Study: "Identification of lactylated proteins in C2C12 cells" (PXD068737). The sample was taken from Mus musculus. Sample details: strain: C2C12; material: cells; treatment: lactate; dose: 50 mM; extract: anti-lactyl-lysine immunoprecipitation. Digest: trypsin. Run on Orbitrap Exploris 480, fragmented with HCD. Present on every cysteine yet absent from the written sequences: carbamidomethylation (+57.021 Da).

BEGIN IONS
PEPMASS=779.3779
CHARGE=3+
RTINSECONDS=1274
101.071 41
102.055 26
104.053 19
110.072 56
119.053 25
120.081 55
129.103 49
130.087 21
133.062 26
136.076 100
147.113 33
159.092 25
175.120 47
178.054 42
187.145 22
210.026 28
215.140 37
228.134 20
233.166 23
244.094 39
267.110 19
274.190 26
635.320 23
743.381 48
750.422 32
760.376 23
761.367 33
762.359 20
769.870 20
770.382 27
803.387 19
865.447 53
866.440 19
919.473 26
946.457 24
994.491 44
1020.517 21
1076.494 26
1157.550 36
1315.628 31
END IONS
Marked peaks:
175.120,y1
274.190,y2
635.320,y5
919.473,y8
1020.517,y9
803.387,b6
101.071,Imm-Q
102.055,Imm-E
104.053,Imm-M
159.092,Imm-W
Leading candidate: KWEEVMANAQETGNLVM[Oxidation]DVR - 90%
Modifications: oxidation on M17
Error: +7.8 ppm
Bond coverage: 6 of 19
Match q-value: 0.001
Source protein: LIM domain only 7 (Lmo7, A0AAQ4VMW3)
Protein positions: 1097-1116
Taxon: Mus musculus